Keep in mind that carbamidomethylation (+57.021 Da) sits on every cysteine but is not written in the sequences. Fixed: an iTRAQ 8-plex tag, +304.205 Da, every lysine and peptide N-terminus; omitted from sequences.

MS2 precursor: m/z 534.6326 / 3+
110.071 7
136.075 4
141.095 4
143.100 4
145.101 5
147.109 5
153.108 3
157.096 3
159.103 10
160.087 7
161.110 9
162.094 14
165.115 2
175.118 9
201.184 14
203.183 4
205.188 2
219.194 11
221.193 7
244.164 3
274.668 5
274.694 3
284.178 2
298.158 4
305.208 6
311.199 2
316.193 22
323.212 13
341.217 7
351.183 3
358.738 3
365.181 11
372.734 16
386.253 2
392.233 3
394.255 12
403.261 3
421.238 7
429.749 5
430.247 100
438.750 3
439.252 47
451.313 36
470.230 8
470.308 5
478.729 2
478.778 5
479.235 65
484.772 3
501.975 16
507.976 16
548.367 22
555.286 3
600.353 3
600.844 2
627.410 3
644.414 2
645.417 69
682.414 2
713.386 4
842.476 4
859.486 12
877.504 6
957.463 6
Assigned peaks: y1 +K = 451.313; y2 +P = 548.367; y3 +P = 645.417; y3²⁺ = 323.212; b1 +S = 392.233; b2²⁺ +R = 274.668; b3²⁺ +T(ph) = 365.181; b5 +LD = 957.463; b5²⁺ = 479.235; y3-H2O = 627.410; b3-H3PO4²⁺ = 316.193; b4-H3PO4²⁺ = 372.734; b5-H3PO4 = 859.486; b5-H3PO4²⁺ = 430.247; b5-H2O²⁺ = 470.230; b6-H3PO4²⁺ = 478.778; precursor-H3PO4³⁺ = 501.975; whole tag = 305.208
Peptide candidates:
  SRT(ph)LDPPK | more likely than not, 80%
  S(ph)RTLDPPK | less likely, 20%
Localization is not certain.

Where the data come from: Source species: Phaeodactylum tricornutum. The sample: material: cells; fraction: fraction 2. The instrument used was LTQ Orbitrap Velos.